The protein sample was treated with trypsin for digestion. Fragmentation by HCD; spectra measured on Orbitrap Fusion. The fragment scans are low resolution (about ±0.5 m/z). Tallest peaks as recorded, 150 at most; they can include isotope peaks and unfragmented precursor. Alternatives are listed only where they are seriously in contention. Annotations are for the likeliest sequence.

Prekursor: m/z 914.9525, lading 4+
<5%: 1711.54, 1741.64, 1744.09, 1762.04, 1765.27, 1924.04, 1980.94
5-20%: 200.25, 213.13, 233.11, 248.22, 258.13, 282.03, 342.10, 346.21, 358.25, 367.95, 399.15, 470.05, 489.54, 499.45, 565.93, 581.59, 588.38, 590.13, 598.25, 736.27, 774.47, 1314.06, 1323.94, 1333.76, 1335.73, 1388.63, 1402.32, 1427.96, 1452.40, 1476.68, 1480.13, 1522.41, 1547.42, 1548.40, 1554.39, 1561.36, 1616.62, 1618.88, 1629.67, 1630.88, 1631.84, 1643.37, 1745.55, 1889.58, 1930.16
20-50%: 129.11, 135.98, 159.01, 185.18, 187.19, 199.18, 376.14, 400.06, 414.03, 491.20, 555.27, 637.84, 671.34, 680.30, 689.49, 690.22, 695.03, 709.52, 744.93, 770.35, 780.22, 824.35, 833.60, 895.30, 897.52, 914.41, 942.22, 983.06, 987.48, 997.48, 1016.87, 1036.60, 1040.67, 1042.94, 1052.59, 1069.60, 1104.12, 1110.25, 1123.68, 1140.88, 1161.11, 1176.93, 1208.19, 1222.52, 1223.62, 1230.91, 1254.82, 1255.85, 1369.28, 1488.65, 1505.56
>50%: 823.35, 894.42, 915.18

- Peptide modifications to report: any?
  No.

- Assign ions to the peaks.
  248.22 y_2 +TK, 376.14 y_3 +Q, 491.20 y_4 +D, 736.27 y_7 +GTS, 823.35 y_8 +S, 894.42 y_9 +A, 1222.52 y_12 +TNI, 1335.73 y_13 +L, 1176.93 y_22^2+, 213.13 b_2 +LV, 342.10 b_3 +E, 689.49 b_6 +FLS, 897.52 b_15^2+, 997.48 b_17^2+ +EA, 129.11 y_1-18, 358.25 y_3-18, 671.34 b_6-18, 1629.67 b_14-17, 1452.40 b_26-18^2+, 185.18 a_2, 1618.88 a_14, 1388.63 b_12-17 or y_14-18, 135.98 imm Y, 159.01 imm W, 895.30 y_9 M+1, 1223.62 y_12 M+1

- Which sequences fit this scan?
  LVEFLSYHNNSTLQFEAAWALTNIASGTSDQTK
Chance of being right: 99%

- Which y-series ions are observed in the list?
  y2, y3, y4, y7, y8, y9, y12, y13 and y22.